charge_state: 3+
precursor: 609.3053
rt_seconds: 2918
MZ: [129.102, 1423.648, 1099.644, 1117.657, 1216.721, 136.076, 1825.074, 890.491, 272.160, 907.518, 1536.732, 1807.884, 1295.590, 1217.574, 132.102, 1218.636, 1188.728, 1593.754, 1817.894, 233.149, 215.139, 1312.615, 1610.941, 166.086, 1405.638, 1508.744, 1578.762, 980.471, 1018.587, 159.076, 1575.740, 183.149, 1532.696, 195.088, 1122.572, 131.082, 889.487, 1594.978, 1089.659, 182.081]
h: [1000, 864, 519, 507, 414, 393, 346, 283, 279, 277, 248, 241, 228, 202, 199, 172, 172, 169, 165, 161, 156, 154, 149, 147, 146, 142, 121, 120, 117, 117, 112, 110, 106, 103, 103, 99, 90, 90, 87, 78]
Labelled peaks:
- 132.102: y1
- 233.149: y2
- 195.088: b2
- 980.471: b9
- 1295.590: b11
- 1423.648: b12
- 1536.732: b13
- 1593.754: b14
- 215.139: y2-H2O
- 272.160: y3-H2O
- 1405.638: b12-H2O
- 1575.740: b14-H2O
- 1508.744: a13
Possible peptides: {"HGKAFNSHTWEQLGTL": "90%"}
Chemical formula: C82H120N24O24
Monoisotopic mass: 1824.8907 Da
Mass error: +1.8 ppm
Explained intensity: 32%
Protein match: Protein ABHD14A (ABHD14A, Q9BUJ0)
Residues: 101-116
Protein's organism: Homo sapiens

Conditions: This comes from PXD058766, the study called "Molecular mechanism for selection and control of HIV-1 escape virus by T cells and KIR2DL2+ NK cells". The study's record names Homo sapiens and Human immunodeficiency virus 1. The sample: strain: CD4.221-C*12:02; material: B lymphoblastoid cells; treatment: HIV-1 NL4-3 PolV472A infection; genotype: virus Pol V472A mutant; time: 3 days post infection; extract: HLA class I peptides (W6/32 immunoprecipitation); fraction: odd fraction pool. The spectra come from peptides that were not subjected to protease digestion. The instrument used was Q Exactive HF.